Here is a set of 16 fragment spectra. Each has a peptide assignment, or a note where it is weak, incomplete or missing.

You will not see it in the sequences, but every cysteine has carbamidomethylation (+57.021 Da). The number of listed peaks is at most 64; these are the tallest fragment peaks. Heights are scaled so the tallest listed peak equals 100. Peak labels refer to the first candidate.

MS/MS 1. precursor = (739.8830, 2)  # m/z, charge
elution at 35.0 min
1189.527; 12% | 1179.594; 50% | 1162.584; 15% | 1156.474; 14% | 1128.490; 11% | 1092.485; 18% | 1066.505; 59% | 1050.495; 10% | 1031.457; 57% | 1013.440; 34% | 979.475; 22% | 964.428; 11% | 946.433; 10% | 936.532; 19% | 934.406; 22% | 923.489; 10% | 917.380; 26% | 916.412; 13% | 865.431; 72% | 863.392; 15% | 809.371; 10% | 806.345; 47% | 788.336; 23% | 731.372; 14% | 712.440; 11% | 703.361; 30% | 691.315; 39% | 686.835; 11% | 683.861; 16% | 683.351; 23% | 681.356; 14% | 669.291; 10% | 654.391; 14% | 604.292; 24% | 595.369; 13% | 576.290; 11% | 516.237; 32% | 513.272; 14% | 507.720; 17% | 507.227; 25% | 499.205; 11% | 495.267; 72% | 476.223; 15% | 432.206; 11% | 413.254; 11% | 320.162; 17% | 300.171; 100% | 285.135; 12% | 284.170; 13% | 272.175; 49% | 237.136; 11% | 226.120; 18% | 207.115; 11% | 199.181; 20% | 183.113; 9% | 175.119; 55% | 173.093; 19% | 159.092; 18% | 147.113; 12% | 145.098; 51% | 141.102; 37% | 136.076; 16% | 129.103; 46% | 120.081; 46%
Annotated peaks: 129.103: y1-H2O, 147.113: y1, 159.092: immonium W, 272.175: a2, 284.170: y2, 300.171: b2, 413.254: b3, 495.267: y4, 681.356: y5, 731.372: parent-NH3 2+, 865.431: y7, 979.475: y8, 1066.505: y9, 1179.594: y10
Likeliest peptide: IWISNPSWPNHK
Match confidence: 99%
Share of listed intensity explained: 35%; Order taken from the database: I1-W2, P6-S7, P9-N10

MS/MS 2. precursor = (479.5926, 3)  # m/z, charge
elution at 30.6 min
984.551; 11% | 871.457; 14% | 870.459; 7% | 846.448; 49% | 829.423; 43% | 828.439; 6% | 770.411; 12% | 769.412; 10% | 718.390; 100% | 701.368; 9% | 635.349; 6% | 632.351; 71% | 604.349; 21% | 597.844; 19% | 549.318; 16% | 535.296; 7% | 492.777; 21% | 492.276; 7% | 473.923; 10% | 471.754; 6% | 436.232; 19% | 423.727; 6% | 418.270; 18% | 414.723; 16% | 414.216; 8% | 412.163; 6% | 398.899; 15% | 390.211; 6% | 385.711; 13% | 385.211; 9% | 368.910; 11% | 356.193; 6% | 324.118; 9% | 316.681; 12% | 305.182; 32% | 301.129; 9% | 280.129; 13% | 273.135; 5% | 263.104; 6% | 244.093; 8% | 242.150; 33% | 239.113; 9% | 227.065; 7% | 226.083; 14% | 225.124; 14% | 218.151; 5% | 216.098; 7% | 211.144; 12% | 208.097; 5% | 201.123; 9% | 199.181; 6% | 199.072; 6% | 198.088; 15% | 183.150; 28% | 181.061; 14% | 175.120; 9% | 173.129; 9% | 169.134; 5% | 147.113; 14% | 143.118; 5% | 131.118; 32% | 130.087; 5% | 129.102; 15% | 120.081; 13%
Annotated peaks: 120.081: immonium F, 175.120: y1, 216.098: a2, 226.083: b2-H2O, 227.065: b2-NH3, 244.093: b2, 316.681: y5 2+, 324.118: b3-NH3, 385.211: y6 2+, 436.232: y3, 473.923: parent-NH3 3+, 492.276: y8 2+, 535.296: y4, 632.351: y5, 769.412: y6, 870.459: y7
Likeliest peptide: QDPILTHPVFNR
Match confidence: 99%
Share of listed intensity explained: 23%; Order taken from the database: Q1-D2, P3-I4, F10-N11

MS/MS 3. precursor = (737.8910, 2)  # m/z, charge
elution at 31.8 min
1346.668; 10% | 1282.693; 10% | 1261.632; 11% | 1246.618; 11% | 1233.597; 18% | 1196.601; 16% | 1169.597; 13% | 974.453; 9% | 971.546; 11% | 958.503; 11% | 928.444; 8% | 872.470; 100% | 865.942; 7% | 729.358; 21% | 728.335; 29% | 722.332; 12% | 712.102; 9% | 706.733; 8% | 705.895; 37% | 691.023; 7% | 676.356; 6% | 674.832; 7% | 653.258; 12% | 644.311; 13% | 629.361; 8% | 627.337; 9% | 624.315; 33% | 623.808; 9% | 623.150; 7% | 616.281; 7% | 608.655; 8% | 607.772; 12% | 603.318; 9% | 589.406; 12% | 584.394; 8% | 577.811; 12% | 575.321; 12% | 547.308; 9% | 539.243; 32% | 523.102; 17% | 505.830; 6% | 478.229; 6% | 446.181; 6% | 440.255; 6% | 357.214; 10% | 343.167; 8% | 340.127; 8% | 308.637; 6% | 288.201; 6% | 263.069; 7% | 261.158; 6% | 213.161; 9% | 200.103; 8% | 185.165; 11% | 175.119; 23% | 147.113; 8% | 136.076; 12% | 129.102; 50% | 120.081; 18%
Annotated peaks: 175.119: y1, 288.201: y2, 357.214: b3, 547.308: y4, 575.321: a5, 603.318: b5, 676.356: y5, 705.895: parent-CH4SO 2+, 872.470: y7, 971.546: y8, 1169.597: y10-CH4SO, 1233.597: y10, 1282.693: y11-CH4SO, 1346.668: y11
Likeliest peptide: KLDM[Oxidation]VPVECVIR
Match confidence: 99%
Share of listed intensity explained: 34%; Order taken from the database: P6-V7, C9-V10

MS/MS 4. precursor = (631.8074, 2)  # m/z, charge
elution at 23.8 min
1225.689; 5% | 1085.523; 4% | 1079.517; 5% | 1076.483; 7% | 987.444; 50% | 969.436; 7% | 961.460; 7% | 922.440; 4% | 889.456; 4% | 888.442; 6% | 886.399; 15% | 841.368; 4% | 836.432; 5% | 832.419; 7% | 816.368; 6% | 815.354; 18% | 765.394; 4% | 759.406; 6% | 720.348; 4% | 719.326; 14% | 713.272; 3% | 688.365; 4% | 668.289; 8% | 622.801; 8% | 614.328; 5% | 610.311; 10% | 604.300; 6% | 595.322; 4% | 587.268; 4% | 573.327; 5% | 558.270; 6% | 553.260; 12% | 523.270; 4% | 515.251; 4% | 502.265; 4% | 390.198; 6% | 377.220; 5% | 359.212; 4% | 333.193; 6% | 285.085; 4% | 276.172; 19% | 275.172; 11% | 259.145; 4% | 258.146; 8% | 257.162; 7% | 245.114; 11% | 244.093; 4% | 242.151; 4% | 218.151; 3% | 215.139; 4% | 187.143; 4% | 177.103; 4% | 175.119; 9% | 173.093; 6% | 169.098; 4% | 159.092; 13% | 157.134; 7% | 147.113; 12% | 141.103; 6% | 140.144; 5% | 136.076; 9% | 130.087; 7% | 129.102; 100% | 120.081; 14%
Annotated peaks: 120.081: immonium F, 129.102: y1-H2O, 130.087: y1-NH3, 136.076: immonium Y, 147.113: y1, 173.093: int. TA, 244.093: int. DQ, 257.162: y2-H2O, 258.146: y2-NH3, 259.145: b2-NH3, 275.172: y2, 276.172: b2, 359.212: b3-H2O, 377.220: b3, 390.198: y3, 553.260: y4, 558.270: y9 2+, 595.322: b5, 622.801: parent-H2O 2+, 668.289: y5, 815.354: y6, 886.399: y7, 969.436: y8-H2O, 987.444: y8
Likeliest peptide: FKTAFDYDQK
Match confidence: 99%
Share of listed intensity explained: 61%; Order taken from the database: none

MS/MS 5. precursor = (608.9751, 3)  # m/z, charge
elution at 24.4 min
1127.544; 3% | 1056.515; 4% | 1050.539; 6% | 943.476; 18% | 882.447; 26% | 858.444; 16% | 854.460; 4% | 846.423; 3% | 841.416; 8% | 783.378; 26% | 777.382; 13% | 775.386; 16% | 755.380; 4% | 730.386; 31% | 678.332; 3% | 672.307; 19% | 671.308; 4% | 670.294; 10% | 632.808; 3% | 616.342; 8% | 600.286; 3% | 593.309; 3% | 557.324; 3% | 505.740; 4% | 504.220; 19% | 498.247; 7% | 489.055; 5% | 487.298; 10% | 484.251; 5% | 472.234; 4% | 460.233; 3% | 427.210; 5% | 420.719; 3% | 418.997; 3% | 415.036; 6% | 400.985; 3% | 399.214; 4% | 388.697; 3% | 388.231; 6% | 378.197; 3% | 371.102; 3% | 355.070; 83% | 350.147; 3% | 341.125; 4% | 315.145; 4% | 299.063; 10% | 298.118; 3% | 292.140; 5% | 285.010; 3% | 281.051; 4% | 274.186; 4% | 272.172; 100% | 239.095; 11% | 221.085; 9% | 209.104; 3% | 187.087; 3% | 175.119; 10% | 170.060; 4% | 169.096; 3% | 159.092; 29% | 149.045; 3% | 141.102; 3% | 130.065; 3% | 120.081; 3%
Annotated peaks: 120.081: immonium F, 141.102: int. PA-CO, 169.096: int. PA, 175.119: y1, 209.104: int. AH, 272.172: y2, 292.140: int. PGH, 350.147: int. HPD, 399.214: a4, 427.210: b4, 460.233: int. PAPGH, 484.251: y4, 498.247: b5, 504.220: int. PGHPD, 670.294: b7, 678.332: y6, 755.380: a8, 775.386: y7, 777.382: b16 2+, 783.378: b8, 846.423: y8, 882.447: b9, 943.476: y9, 1050.539: b11
Likeliest peptide: FAAHAGDLVPAPGHPDPR
Match confidence: 99%
Share of listed intensity explained: 47%; Order taken from the database: F1-H4, G6-D7, G13-H14, P15-D16

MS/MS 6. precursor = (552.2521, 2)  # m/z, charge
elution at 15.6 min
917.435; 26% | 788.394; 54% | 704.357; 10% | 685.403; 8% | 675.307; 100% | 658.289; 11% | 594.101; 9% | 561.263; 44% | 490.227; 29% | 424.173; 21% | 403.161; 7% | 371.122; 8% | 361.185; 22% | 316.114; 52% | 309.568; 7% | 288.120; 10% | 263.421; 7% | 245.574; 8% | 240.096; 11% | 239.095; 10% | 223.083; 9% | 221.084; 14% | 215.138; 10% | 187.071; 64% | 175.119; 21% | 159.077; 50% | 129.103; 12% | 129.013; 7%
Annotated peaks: 159.077: a2, 175.119: y1, 187.071: b2, 288.120: a3, 316.114: b3, 361.185: y3, 490.227: y4, 561.263: y5, 675.307: y6, 788.394: y7, 917.435: y8
Likeliest peptide: DAELNAEADR
Match confidence: 99%
Share of listed intensity explained: 73%; Order taken from the database: D1-A2, A8-D9

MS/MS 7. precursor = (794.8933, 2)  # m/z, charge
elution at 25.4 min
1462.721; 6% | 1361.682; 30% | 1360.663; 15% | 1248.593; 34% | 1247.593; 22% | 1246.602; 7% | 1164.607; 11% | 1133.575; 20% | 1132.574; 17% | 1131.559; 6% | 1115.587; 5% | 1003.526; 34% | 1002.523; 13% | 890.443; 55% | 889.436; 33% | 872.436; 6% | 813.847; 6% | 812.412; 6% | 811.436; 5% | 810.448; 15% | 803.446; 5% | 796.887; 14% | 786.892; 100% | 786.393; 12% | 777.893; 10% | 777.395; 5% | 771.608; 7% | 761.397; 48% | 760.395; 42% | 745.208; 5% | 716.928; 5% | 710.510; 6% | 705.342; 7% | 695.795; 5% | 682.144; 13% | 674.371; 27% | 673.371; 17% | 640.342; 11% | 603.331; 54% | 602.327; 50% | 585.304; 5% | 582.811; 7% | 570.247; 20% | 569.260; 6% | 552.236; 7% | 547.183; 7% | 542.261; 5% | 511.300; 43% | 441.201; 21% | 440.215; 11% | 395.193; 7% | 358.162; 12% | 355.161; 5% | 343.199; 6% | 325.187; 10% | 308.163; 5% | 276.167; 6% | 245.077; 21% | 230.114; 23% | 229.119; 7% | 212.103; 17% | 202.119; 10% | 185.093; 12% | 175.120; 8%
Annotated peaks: 175.120: y1, 202.119: a2, 212.103: b2-H2O, 230.114: b2, 276.167: y2, 325.187: b3-H2O, 343.199: b3, 358.162: int. LDE, 440.215: b4-H2O, 441.201: b4-NH3, 569.260: b5-H2O, 570.247: b5-NH3, 585.304: y5-NH3, 602.327: y5, 673.371: y6, 760.395: y7, 786.393: parent-NH3 2+, 889.436: y8, 1002.523: y9, 1131.559: y10, 1246.602: y11
Likeliest peptide: QTLDELESAPQTTR
Match confidence: 99%
Share of listed intensity explained: 31%; Order taken from the database: Q1-T2, P10-T12

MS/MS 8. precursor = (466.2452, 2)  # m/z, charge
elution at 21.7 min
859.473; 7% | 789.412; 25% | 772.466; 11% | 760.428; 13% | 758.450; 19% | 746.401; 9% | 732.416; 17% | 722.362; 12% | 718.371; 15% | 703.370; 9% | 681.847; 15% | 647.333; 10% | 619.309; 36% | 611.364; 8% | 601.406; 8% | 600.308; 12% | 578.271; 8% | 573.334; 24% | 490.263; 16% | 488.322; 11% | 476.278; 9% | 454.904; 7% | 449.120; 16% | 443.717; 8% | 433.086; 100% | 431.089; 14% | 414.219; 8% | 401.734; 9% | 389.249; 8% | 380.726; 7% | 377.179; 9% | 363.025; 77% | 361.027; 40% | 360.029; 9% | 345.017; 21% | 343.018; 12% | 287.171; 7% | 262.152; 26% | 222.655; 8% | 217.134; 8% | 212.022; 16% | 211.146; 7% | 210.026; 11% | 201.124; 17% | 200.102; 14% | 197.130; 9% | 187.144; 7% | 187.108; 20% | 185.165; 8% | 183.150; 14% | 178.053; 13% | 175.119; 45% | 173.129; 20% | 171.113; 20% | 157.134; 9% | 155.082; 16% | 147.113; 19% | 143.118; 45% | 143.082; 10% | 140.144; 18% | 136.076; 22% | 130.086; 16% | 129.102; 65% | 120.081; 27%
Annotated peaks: 143.082: b2, 175.119: y1, 200.102: b3, 262.152: y2, 377.179: y3, 490.263: y4, 619.309: y5, 789.412: y7
Likeliest peptide: AAGLEIDSR
Match confidence: 99%
Share of listed intensity explained: 16%; Order taken from the database: none

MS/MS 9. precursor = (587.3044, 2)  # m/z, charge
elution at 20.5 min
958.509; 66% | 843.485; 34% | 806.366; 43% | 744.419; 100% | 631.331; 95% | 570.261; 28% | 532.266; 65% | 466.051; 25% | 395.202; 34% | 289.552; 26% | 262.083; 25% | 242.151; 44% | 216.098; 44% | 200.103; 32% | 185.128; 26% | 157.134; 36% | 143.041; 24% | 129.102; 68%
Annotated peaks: 216.098: b2, 395.202: y3, 532.266: y4, 631.331: y5, 744.419: y6, 843.485: y7, 958.509: y8
Likeliest peptide: NTDVIVHGYR
Match confidence: 50%
Also possible: NTDVLVHGYR (50%)
The I/L forms fit the peaks equally well.

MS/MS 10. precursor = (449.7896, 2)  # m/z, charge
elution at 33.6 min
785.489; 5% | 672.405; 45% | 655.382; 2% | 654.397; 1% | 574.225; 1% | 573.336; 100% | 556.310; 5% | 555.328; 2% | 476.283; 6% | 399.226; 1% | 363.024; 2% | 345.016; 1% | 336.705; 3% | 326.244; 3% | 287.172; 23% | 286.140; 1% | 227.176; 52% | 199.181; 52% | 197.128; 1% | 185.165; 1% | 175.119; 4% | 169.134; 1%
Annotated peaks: 169.134: int. VP-CO, 175.119: y1, 197.128: int. VP, 199.181: a2, 227.176: b2, 286.140: int. PST, 287.172: y5 2+, 326.244: b3, 336.705: y6 2+, 399.226: int. PSTL, 476.283: y4, 555.328: y5-H2O, 556.310: y5-NH3, 573.336: y5, 654.397: y6-H2O, 655.382: y6-NH3, 672.405: y6, 785.489: y7
Likeliest peptide: LIVPSTLR
Match confidence: 99%
Share of listed intensity explained: 98%; Order taken from the database: S5-L7

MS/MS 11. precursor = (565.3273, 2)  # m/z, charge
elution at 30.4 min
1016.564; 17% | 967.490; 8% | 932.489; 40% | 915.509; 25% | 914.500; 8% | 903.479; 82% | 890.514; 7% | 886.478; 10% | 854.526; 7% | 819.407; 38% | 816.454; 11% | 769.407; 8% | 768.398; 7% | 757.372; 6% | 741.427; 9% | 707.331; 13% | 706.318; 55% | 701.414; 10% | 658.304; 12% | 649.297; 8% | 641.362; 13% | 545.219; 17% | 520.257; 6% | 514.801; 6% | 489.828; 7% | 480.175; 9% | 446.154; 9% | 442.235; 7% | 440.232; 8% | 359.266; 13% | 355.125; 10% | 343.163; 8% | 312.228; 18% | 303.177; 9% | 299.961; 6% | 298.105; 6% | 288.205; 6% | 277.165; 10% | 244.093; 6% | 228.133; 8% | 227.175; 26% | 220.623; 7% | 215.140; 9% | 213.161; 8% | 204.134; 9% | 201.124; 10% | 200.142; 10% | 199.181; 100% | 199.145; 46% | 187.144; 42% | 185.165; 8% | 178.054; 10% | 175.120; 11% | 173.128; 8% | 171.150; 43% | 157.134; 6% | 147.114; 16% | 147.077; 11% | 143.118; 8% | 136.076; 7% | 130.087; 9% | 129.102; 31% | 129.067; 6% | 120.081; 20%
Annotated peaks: 129.102: y1-H2O, 130.087: y1-NH3, 147.114: y1, 199.181: a2, 227.175: b2, 312.228: int. VLV, 343.163: int. NEV, 359.266: y3, 446.154: int. SDNE, 701.414: y6, 816.454: y7, 903.479: y8, 1016.564: y9
Likeliest peptide: LLSDNEVLVK
Match confidence: 99%
Share of listed intensity explained: 34%; Order taken from the database: N5-V7, L8-V9

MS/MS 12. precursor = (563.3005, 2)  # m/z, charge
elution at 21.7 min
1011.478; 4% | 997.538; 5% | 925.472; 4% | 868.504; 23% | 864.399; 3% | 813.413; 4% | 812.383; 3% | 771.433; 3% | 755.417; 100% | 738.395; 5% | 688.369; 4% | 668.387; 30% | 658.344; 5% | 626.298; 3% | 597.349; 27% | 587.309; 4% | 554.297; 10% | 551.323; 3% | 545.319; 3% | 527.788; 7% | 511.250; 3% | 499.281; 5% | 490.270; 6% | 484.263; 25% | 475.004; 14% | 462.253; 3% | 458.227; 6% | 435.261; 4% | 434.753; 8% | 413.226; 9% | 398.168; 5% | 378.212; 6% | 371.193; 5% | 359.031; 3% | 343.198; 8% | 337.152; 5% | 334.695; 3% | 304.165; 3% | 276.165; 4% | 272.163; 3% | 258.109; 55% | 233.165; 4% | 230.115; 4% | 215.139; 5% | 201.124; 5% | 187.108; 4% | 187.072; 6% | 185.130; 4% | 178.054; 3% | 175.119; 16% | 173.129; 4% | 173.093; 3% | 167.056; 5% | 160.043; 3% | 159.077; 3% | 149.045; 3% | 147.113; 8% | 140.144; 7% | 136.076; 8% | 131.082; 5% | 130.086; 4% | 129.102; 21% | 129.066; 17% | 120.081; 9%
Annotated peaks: 129.066: b2, 131.082: int. SA-CO, 159.077: int. SA, 173.129: int. IS-CO, 175.119: y1, 185.130: int. AL, 187.072: int. GE, 201.124: int. IS, 230.115: a3, 258.109: b3, 272.163: int. ISA, 276.165: y2, 334.695: y6 2+, 343.198: a4, 371.193: b4, 378.212: y7 2+, 413.226: y3, 434.753: y8 2+, 458.227: b5, 484.263: y4, 490.270: y9-H2O 2+, 499.281: y9 2+, 511.250: b6-H2O, 527.788: y10 2+, 554.297: parent-H2O 2+, 597.349: y5, 668.387: y6, 738.395: y7-NH3, 755.417: y7, 868.504: y8, 997.538: y9
Likeliest peptide: AGEISALAHTR
Match confidence: 90%
Share of listed intensity explained: 71%; Order taken from the database: none

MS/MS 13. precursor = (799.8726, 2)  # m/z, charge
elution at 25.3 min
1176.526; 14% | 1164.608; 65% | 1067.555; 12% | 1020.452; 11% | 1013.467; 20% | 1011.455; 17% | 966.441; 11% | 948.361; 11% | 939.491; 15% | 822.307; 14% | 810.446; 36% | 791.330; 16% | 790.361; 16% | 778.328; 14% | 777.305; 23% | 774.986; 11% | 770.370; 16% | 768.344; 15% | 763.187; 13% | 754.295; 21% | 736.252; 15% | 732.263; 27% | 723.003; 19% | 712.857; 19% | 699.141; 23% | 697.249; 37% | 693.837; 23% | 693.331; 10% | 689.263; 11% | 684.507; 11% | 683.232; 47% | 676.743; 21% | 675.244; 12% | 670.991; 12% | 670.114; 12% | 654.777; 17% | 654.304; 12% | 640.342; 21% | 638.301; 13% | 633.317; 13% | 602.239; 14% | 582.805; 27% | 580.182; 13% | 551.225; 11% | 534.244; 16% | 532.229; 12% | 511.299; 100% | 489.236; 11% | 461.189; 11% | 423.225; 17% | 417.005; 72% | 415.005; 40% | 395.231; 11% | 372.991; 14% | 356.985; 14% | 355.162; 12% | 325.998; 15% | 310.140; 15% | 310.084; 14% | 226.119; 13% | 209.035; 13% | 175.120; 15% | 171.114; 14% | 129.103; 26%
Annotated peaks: 175.120: y1, 310.140: b3, 395.231: a4, 423.225: b4, 534.244: y5, 633.317: y6, 693.837: y12 2+, 770.370: y7, 966.441: b8, 1013.467: y9, 1176.526: y10
Likeliest peptide: [Gln->pyro-Glu]-QTPLYDQHVACGAR
Match confidence: 90%
Share of listed intensity explained: 14%; Order taken from the database: Q1-T2, D6-Q7, A10-A13

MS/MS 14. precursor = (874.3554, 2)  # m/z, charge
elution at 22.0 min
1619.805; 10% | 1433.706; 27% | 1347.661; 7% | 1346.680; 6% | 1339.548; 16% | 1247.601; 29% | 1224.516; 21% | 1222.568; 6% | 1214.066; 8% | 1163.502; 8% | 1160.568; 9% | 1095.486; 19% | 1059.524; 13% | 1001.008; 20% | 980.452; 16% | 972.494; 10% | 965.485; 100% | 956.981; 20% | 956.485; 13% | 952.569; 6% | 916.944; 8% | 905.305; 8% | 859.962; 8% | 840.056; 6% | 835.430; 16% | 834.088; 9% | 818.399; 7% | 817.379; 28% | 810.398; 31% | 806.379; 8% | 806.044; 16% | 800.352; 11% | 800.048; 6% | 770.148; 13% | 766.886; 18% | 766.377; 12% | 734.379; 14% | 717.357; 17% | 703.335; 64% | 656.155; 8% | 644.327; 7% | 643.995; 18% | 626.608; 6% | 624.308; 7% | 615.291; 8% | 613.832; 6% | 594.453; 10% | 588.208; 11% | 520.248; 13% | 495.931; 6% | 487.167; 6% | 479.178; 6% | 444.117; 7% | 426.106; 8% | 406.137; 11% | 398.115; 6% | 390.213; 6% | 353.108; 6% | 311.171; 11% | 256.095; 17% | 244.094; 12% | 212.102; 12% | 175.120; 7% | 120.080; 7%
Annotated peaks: 120.080: immonium F, 175.120: y1, 244.094: b3-H2O, 390.213: y3, 479.178: int. SFDE, 703.335: y6, 800.352: y7-NH3, 817.379: y7, 980.452: y8, 1095.486: y9, 1224.516: y10, 1339.548: y11
Likeliest peptide: SSSFDEDYNPSENTR
Match confidence: 99%
Share of listed intensity explained: 24%; Order taken from the database: S1-F4, P10-E12, N13-T14

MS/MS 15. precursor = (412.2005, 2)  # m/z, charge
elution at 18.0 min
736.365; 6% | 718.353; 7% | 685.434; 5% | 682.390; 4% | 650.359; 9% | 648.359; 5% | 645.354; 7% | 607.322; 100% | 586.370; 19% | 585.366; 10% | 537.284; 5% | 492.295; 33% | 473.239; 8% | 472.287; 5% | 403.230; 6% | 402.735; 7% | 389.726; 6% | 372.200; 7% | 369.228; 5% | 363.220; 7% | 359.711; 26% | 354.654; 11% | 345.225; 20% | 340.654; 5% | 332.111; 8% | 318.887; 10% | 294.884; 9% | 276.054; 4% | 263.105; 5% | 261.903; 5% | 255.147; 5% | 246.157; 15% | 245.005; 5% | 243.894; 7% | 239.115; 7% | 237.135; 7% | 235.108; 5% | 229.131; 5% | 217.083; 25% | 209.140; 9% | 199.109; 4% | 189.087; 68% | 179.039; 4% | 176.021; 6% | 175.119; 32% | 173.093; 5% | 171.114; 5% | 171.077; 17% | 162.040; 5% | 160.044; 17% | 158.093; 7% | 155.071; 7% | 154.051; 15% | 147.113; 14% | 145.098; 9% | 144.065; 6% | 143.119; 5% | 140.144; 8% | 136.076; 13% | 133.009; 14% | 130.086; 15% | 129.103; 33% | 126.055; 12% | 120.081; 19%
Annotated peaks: 120.081: immonium F, 143.119: int. VA-CO, 158.093: y1-NH3, 171.114: int. VA, 175.119: y1, 189.087: a2, 217.083: b2, 229.131: y2-NH3, 235.108: int. DF-CO, 246.157: y2, 263.105: int. DF, 332.111: b3, 345.225: y3, 492.295: y4, 607.322: y5, 718.353: y6-H2O, 736.365: y6
Likeliest peptide: SEDFVAR
Match confidence: 99%
Share of listed intensity explained: 46%; Order taken from the database: none

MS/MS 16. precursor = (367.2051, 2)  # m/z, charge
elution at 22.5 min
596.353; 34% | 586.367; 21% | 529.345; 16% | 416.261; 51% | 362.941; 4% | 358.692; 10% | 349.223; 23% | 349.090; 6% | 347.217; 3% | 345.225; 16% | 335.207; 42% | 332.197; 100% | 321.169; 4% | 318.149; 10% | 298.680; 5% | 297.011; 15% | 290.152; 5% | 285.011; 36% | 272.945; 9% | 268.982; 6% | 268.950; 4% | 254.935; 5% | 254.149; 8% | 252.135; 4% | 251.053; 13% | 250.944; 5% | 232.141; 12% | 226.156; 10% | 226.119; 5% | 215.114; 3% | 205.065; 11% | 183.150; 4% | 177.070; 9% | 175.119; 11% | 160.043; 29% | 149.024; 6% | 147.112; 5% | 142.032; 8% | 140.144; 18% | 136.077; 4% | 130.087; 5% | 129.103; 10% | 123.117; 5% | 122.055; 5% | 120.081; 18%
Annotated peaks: 175.119: y1, 177.070: a2, 205.065: b2, 215.114: y2-NH3, 232.141: y2, 254.149: b3-CH4SO, 290.152: a3, 318.149: b3, 335.207: parent-CH4SO 2+, 345.225: y3, 358.692: parent-NH3 2+, 416.261: y4, 529.345: y5, 586.367: y6
Likeliest peptide: M[Oxidation]GLALGR
Match confidence: 99%
Share of listed intensity explained: 35%; Order taken from the database: none

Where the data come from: The proteins were cleaved with trypsin. The peptide ions were fragmented by HCD; the mass spectrometer was LTQ Orbitrap Elite.